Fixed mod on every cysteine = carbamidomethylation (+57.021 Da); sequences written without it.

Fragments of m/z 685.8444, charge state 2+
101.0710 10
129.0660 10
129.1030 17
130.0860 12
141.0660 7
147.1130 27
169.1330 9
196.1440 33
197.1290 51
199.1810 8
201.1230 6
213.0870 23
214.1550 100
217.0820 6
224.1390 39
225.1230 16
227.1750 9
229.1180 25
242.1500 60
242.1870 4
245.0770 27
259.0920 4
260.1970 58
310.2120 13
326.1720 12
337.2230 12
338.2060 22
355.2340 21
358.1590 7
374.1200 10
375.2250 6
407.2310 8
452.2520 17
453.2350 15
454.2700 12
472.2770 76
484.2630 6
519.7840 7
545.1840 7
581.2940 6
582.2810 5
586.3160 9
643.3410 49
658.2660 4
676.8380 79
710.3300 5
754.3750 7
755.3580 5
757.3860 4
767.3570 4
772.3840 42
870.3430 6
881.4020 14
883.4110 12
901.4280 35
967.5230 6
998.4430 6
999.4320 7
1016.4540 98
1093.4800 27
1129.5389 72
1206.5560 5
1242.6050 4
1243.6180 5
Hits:
1. QLIDEEGNPDLK [firm]
Mods: none
Explained intensity: 86%
Cleavages seen: 10 of 11
Source protein: Putative iron-sulfur cluster insertion protein ErpA (erpA, Q2SZ67)
Position in protein: 29-40
Taxon: Burkholderia thailandensis
Stretches of unproven order: Q1-L2
Peak assignments:
- 101.07: a1
- 129.10: y1-H2O
- 130.09: y1-NH3
- 147.11: y1
- 199.18: internal LI-CO
- 201.12: internal ID-CO
- 213.09: internal PD
- 214.16: a2
- 217.08: internal DE-CO
- 224.14: b2-H2O
- 225.12: b2-NH3
- 227.18: internal LI
- 229.12: internal ID
- 242.15: b2
- 242.19: y2-H2O
- 245.08: internal DE
- 259.09: internal EE
- 260.20: y2
- 326.17: internal PDL
- 337.22: b3-H2O
- 338.21: b3-NH3
- 355.23: b3
- 358.16: internal IDE
- 374.12: internal DEE
- 375.23: y3
- 452.25: b4-H2O
- 453.24: b4-NH3
- 454.27: y4-H2O
- 472.28: y4
- 581.29: b5-H2O
- 582.28: b5-NH3
- 586.32: y5
- 643.34: y6
- 676.84: precursor-H2O 2+
- 710.33: b6-H2O
- 754.38: y7-H2O
- 755.36: y7-NH3
- 767.36: b7-H2O
- 772.38: y7
- 881.40: b8-H2O
- 883.41: y8-H2O
- 901.43: y8
- 998.44: y9-H2O
- 999.43: y9-NH3
- 1016.45: y9
- 1093.48: b10-H2O
- 1129.54: y10
- 1206.56: b11-H2O

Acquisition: The study's record names Homo sapiens and Burkholderia thailandensis. Recorded for this sample: extract: total lysate (input); fraction: gel band 10. Digestion: trypsin. Instrument: Q Exactive.